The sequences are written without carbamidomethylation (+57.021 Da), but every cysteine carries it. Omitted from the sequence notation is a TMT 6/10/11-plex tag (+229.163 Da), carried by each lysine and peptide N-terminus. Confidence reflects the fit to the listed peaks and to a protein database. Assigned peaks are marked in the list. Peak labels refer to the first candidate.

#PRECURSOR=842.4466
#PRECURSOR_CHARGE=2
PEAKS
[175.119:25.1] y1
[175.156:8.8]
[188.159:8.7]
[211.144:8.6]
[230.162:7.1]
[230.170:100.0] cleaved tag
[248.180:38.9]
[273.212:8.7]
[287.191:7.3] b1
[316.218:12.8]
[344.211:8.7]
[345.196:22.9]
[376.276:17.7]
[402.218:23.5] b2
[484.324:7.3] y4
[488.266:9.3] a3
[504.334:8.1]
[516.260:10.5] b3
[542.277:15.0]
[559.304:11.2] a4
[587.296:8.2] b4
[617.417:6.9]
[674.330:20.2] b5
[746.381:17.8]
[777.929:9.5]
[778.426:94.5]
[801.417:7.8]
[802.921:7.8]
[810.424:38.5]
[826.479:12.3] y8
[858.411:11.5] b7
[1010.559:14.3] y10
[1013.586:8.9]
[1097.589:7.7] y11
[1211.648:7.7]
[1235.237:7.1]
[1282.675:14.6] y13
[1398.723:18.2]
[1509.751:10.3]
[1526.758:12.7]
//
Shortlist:
* GDNASPSPSGTPLVR, very strong, 99%
Mods: only the fixed ones | Calculated mass: 1682.8791 Da | Error: -0.2 ppm | Share of listed intensity explained: 41% | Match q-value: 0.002 | Order not shown by the fragments: P6-S7, P8-T11, P12-V14

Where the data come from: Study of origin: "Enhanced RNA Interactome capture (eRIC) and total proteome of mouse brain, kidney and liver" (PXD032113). The sample analysed here came from Mus musculus. Enzymatic digestion was performed using trypsin. The experiment used Orbitrap Fusion Lumos as its mass spectrometer.